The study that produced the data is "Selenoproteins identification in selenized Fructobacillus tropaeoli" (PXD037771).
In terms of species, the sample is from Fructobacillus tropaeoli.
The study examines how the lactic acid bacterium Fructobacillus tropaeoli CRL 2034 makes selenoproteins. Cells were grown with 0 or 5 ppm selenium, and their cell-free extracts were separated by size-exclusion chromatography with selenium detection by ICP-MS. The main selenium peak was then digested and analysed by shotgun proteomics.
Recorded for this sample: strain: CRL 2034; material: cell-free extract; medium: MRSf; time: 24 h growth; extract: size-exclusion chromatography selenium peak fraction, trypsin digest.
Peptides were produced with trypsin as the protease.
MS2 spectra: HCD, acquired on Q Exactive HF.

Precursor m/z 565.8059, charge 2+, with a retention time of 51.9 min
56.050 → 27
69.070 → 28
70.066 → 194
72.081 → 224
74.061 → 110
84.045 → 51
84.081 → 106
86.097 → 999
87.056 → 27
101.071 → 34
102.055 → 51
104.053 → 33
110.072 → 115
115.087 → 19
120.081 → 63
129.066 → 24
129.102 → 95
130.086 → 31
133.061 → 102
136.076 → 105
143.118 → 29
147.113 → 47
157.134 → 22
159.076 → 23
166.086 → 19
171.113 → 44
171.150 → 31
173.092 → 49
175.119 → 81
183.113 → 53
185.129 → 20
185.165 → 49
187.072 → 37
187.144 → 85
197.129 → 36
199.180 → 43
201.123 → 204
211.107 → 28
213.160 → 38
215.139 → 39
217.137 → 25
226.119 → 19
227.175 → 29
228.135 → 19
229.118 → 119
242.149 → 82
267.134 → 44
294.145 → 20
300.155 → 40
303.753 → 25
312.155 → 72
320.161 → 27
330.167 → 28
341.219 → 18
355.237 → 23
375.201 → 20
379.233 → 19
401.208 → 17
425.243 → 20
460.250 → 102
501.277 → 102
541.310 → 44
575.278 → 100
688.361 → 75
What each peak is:
- 175.12: y1 +R
- 460.25: y4 +GLD
- 575.28: y5 +D
- 688.36: y6 +I
- 229.12: b2 +EV
- 330.17: b3 +T
- 211.11: b2-H2O
- 312.16: b3-H2O
- 425.24: b4-H2O
- 102.06: a1
- 201.12: a2
- 143.12: internal GL-CO
- 171.11: internal GL
- 187.14: internal TL-CO
- 197.13: internal TL-H2O
- 199.18: internal LI-CO
- 215.14: internal TL
- 227.18: internal LI
- 72.08: immonium V
- 74.06: immonium T
- 84.05: immonium E-H2O
- 86.10: immonium L/I
Suggested sequence: EVTLIDGLDR, confident, 99%
PTMs: none
Backbone bonds with an ion: 6 of 9
Measured neutral mass: 1129.597 Da
Stretches of unproven order: E1-V2, G7-D9